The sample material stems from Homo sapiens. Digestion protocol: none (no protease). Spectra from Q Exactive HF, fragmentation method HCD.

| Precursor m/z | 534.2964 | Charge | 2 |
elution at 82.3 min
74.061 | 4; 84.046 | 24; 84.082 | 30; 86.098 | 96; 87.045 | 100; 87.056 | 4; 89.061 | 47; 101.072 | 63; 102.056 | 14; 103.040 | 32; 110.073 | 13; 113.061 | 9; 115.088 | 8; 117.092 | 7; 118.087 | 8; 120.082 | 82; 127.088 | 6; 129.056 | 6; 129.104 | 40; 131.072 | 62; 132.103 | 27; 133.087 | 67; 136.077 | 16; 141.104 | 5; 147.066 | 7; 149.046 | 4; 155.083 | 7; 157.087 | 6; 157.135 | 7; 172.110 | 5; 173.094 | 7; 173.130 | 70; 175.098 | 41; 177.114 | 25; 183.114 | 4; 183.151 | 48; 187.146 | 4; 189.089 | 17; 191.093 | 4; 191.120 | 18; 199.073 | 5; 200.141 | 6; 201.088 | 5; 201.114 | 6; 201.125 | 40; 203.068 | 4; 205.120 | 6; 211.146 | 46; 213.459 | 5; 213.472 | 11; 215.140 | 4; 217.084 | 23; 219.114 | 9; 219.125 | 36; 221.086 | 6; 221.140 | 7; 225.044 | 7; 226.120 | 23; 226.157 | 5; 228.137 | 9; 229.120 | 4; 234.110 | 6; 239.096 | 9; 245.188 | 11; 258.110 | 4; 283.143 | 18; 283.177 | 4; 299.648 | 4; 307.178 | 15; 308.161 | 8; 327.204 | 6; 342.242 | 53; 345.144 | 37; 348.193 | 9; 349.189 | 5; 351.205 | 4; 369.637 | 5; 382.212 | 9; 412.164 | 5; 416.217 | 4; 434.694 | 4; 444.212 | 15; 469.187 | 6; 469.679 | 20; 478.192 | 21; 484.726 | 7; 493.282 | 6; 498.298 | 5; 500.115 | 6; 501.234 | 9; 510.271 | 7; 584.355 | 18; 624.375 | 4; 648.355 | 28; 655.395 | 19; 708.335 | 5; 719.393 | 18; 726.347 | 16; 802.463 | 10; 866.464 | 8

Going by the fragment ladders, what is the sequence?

The 2+ precursor ion, m/z 534.2964, has neutral mass 1066.578 Da.

y ions read from the C-terminal end; the starting point is water plus a proton (19.018):
y1 132.103: +113.085 = L/I
y2 245.188: +113.085 = L/I
y3 342.242: +97.054 = P
y? 624.375: +282.133 = a stretch that the mass alone does not identify
What is left from the last y ion to MH+: 443.21 = a stretch that the mass alone does not identify

b series | from N-terminus | start H+ (1.007):
b2 217.084: +216.077 = a gap, perhaps C + L/I, or D + T, or E + S
b3 345.144: +128.060 = Q
b4 444.212: +99.068 = V
b5 501.234: +57.022 = G
b7 726.347: +225.113 = a gap, perhaps P + Q
Last b -> MH+ - H2O (whole peptide): 323.23 = a stretch that the mass alone does not identify

Reading, N- to C-terminus: [216.077]QVG[225.113]PLL (unresolved stretches are given as masses). L is written for L/I.

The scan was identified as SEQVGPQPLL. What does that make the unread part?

216.077 = SE (calculated 216.075)
225.113 = PQ (calculated 225.111)
Peptide mass: 1066.566 Da (calculated).

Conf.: 99%
Marked peaks: E-H2O immonium at 84.046, L/I immonium at 86.098, Q immonium at 101.072, E immonium at 102.056, y1 at 132.103, a2 at 189.089, b2-H2O at 199.073, b2 at 217.084, y2 at 245.188, y3 at 342.242, b3 at 345.144, a4 at 416.217, b4 at 444.212, b5 at 501.234, y6 at 624.375, b7-H2O at 708.335, b7 at 726.347